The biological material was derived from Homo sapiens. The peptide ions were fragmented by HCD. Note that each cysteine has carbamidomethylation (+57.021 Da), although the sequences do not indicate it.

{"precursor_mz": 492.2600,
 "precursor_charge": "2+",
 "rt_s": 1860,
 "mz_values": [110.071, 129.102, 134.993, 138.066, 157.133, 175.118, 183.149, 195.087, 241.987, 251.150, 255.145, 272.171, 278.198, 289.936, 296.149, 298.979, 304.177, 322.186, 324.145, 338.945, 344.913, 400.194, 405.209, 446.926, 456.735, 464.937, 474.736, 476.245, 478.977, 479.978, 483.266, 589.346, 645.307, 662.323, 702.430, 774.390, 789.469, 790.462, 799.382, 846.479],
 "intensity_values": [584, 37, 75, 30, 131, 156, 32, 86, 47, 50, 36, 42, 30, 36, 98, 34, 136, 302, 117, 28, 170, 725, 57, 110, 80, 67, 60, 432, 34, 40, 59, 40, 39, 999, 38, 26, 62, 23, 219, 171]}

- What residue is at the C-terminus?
  Arginine (R).

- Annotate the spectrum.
  y1: 175.12
y3: 405.21
y4: 476.25
y5: 662.32
y6: 799.38
y6++: 400.19
y7++: 456.74
b3: 322.19
b3-H2O: 304.18
a2: 157.13
int(LH): 251.15
int(HW-CO): 296.15
int(HW): 324.15
H immonium: 110.07

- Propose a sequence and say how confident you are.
  ALHWATER (confidence 90%)